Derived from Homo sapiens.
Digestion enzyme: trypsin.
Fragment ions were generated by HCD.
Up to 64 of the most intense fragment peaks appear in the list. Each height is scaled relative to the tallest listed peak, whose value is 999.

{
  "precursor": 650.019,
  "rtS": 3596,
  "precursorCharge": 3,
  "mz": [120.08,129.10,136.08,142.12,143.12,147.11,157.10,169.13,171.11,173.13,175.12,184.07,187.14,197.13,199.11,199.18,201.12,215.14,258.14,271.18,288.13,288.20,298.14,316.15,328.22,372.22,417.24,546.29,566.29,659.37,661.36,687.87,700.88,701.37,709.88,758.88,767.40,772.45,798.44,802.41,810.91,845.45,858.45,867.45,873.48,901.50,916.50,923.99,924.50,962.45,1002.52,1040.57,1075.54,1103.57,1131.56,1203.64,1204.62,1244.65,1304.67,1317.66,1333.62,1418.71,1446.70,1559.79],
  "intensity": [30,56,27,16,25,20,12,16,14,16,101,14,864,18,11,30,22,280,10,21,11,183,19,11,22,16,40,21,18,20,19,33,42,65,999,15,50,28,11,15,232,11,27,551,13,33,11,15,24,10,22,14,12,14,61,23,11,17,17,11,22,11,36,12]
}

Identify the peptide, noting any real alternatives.
TLLSDPTYRELIEQ(+0.98)LR
Assignment confidence: very strong, 99%

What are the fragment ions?
imm Y = 136.08, internal PT-28 = 171.11, internal LS-28 = 173.13, y1 = 175.12, a2 = 187.14, b2-18 = 197.13, internal PT = 199.11, internal LS = 201.12, b2 = 215.14, y2-17 = 271.18, y2 = 288.20, internal LSD-18 = 298.14, internal LSD = 316.15, b3 = 328.22, y3 = 417.24, y4 = 546.29, y5 = 659.37, y10(2+) = 661.36, y11-18(2+) = 700.88, y11-17(2+) = 701.37, y11(2+) = 709.88, y12-17(2+) = 758.88, y12(2+) = 767.40, y6 = 772.45, y13-17(2+) = 802.41, y13(2+) = 810.91, y14-18(2+) = 858.45, y14(2+) = 867.45, y7 = 901.50, y15(2+) = 923.99, y15(2+) iso1 = 924.50, y8-17 = 1040.57, y9-17 = 1203.64, y10-17 = 1304.67

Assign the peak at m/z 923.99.
The identity of the m/z 923.99 peak is y15(2+): the last 15 residues (LLSDPTYRELIEQLR), charge 2+.

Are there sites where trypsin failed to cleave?
It contains 1, located after R9.

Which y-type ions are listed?
y1, y2, y3, y4, y5, y6, y7, y10, y11, y12, y13, y14 and y15.